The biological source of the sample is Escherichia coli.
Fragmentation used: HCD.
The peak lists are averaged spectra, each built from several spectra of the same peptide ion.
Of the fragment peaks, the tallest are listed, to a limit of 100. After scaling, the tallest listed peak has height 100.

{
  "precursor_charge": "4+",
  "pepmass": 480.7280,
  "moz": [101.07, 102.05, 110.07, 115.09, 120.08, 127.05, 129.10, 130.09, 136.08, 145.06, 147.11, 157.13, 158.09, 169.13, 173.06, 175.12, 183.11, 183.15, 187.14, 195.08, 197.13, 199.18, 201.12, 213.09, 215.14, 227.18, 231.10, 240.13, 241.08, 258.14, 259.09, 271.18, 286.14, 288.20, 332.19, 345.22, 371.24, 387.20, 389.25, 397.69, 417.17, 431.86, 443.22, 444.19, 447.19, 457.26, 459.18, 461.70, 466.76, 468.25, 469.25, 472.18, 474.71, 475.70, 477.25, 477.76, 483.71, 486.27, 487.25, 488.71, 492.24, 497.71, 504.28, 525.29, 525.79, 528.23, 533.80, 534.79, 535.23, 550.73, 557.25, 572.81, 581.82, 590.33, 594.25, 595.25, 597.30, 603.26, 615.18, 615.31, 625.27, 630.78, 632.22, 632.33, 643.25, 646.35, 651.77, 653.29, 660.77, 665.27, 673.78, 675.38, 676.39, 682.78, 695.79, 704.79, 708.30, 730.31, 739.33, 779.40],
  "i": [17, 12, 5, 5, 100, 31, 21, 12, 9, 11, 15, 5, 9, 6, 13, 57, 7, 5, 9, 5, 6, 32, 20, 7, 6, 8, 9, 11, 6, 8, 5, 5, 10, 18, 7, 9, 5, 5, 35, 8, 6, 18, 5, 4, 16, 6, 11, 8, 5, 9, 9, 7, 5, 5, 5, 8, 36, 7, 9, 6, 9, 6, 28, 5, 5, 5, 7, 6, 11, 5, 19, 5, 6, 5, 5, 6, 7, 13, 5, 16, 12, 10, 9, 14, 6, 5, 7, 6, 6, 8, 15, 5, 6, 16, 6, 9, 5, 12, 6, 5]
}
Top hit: GDIIIDGGNTFFQDTIR with a potassium ion in place of a proton (+37.956 Da); the site is not settled - 0.99
Taxon: Escherichia coli
Ion assignments: 101.07 immonium Q, 120.08 immonium F, 145.06 a(2), 158.09 y(1)-17, 173.06 b(2), 175.12 y(1), 258.14 a(3), 271.18 y(2)-17, 286.14 b(3), 288.20 y(2), 371.24 y(3)-18, 389.25 y(3), 486.27 y(4)-18, 487.25 y(4)-17, 504.28 y(4), 615.31 y(5)-17, 632.33 y(5), 695.79 y(12)-18^2, 704.79 y(12)^2, 779.40 y(6)